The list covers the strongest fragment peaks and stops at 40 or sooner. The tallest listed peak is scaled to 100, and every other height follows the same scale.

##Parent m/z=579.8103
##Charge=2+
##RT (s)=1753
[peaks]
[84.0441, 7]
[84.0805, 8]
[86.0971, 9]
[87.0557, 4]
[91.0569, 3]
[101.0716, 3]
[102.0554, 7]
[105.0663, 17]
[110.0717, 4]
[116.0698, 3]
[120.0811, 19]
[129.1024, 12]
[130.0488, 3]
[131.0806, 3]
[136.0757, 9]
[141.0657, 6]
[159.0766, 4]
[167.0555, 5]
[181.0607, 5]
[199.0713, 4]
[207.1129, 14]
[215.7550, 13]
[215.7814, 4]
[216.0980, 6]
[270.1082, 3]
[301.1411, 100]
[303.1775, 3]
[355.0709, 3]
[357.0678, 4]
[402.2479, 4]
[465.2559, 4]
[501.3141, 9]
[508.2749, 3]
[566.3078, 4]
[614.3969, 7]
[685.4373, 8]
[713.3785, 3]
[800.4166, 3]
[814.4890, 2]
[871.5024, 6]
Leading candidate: GTEGEAIVVRGA (0.99)
PTMs: none | Chemical formula: C48H83N15O18 | Monoisotopic mass: 1157.6041 Da | Mass error: +1.7 ppm | Matched intensity: 23% | Species: Hermetia illucens | Observed mass: 1157.606 Da
What each peak is: 303.1775 [y3]; 402.2479 [y4]; 501.3141 [y5]; 614.3969 [y6]; 685.4373 [y7]; 814.4890 [y8]; 871.5024 [y9]; 159.0766 [b2]; 141.0657 [b2-H2O]; 270.1082 [b3-H2O]; 131.0806 [a2]; 84.0441 [imm(E-H2O)]; 86.0971 [imm(L/I)]; 102.0554 [imm(E)]

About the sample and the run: The biological source of the sample is Hermetia illucens. Experimental condition: material: whole larvae; time: fifth-instar larvae, 24 h after challenge; treatment: untreated control; extract: 8 M urea lysate, ultrafiltration filtrate (peptides). Digestion protocol: none (no protease). Fragment spectra were generated by HCD and measured on Q Exactive HF-X.